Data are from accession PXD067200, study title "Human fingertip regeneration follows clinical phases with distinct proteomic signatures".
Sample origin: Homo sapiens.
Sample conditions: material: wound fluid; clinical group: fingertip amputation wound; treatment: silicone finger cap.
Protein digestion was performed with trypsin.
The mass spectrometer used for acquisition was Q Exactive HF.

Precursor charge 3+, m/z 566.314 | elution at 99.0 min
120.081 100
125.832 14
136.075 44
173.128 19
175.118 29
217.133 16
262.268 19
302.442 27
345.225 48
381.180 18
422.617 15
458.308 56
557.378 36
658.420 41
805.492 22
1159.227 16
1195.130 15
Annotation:
175.118 → y1+
345.225 → y3+
458.308 → y4+
557.378 → y5+
658.420 → y6+
805.492 → y7+
120.081 → F immonium
136.075 → Y immonium
Proposed peptides:
  ENSLYLTAFTVIGIR - high
Modified residues: none
Formula: C78H125N19O23
Calculated monoisotopic mass: 1695.9196 Da
Matched intensity: 70%
Taxon: Homo sapiens
Precursor neutral mass: 1695.920 Da